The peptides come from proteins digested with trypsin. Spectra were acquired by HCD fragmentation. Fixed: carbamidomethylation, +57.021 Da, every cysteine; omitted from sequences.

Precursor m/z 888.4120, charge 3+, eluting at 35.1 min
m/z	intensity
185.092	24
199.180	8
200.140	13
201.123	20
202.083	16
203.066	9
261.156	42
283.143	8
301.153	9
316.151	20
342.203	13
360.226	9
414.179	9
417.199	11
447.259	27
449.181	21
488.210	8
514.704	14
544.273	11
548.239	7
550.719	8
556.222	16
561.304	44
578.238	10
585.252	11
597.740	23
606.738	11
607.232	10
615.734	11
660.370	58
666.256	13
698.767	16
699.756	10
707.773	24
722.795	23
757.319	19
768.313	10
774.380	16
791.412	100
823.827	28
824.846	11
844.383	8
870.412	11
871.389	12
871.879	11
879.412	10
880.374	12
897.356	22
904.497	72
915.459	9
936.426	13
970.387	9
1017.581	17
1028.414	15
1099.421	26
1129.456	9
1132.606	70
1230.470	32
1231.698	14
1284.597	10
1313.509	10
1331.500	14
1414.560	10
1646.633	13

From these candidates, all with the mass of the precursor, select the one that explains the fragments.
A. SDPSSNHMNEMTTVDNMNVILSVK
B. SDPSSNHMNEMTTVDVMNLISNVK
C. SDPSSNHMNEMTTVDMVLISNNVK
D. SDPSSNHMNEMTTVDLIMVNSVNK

Option D.

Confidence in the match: 99%
What each peak is: y7 at 791.41 | y8 at 904.50 | y10 at 1132.61 | y6 at 660.37 | y5 at 561.30 | y2 at 261.16 | b11 at 1230.47 | b15++ at 823.83 | y4 at 447.26 | b10 at 1099.42 | internal PS at 185.09 | b13-H2O++ at 707.77 | internal TVD at 316.15 | internal TV at 201.12 | b14-H2O++ at 757.32 | y9 at 1017.58 | y7-NH3 at 774.38 | internal SN at 202.08 | b12 at 1331.50 | b15 at 1646.63 | internal DLI at 342.20 | b12++ at 666.26 | b16++ at 880.37 | b11++ at 615.73 | internal TTVD at 417.20 | y5-NH3 at 544.27 | b12-H2O at 1313.51 | b13-H2O at 1414.56 | y3 at 360.23 | b2 at 203.07 | internal VNS at 301.15 | b9 at 970.39 | internal VNS-H2O at 283.14